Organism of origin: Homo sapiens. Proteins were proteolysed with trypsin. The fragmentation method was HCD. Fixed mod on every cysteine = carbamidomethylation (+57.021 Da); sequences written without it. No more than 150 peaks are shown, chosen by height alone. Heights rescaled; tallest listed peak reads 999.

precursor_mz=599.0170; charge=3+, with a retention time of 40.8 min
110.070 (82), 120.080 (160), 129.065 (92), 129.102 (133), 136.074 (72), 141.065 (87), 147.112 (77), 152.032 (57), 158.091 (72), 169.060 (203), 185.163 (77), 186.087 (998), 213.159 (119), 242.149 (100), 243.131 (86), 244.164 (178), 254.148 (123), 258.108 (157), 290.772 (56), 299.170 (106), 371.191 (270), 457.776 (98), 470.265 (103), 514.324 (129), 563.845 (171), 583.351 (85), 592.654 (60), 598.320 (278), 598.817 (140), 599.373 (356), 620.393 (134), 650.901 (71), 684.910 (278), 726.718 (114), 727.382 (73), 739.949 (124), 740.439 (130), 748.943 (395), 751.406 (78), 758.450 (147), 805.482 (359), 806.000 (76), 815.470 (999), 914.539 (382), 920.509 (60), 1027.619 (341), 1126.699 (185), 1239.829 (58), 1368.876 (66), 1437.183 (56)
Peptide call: GQIQEIVLVGGSTRIPK (99%)
Formula: C79H139N23O24
Calculated mass: 1794.0363 Da
Error: -4.0 ppm
Share of listed intensity explained: 71%
Protein: Heat shock-related 70 kDa protein 2 (HSPA2, P54652)
Measured neutral mass: 1794.029 Da
Interpreted peaks:
mz,ion
129.102,y1-18
147.112,y1
158.091,a2
169.060,b2-17
185.163,int IV-28
186.087,b2
213.159,int IV
242.149,int QI
243.131,int EI
244.164,y2
258.108,int QE
299.170,b3
371.191,int IQE
457.776,y9^2+
563.845,y11^2+
620.393,y12^2+
684.910,y13^2+
740.439,y7-18
748.943,y14^2+
751.406,b7-17
758.450,y7
805.482,y15^2+
815.470,y8
914.539,y9
1027.619,y10
1126.699,y11